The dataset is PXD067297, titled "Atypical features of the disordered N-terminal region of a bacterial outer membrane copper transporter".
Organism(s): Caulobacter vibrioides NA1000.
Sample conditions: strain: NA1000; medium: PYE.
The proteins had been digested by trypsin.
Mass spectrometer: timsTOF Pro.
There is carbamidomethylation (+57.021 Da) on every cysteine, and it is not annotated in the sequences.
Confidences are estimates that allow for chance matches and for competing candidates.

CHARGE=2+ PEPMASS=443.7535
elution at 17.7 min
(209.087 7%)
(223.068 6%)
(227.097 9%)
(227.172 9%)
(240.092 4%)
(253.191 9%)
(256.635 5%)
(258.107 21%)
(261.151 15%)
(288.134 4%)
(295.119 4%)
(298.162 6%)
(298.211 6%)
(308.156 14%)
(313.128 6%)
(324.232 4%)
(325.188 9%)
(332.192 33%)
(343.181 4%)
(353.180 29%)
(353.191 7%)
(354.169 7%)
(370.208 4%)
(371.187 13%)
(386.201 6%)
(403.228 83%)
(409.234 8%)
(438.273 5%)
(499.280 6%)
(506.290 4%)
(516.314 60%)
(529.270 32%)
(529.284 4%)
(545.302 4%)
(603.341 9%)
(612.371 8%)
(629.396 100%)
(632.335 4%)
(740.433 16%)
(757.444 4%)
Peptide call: EQLLAANK (prob. 0.99)
Mods: none
Elemental formula: C38H67N11O13
Calculated mass: 885.4920 Da
Backbone bonds with an ion: 6 of 7
Measured neutral mass: 885.492 Da
Residues whose order the peaks leave open: N7-K8
Fragment matches: 227.172: internal-LL, 258.107: b2, 261.151: y2, 298.211: internal-LLA, 332.192: y3, 353.180: b3-H2O, 354.169: b3-NH3, 370.208: internal-LAAN, 371.187: b3, 386.201: y4-NH3, 403.228: y4, 499.280: y5-NH3, 516.314: y5, 612.371: y6-NH3, 629.396: y6, 740.433: y7-NH3, 757.444: y7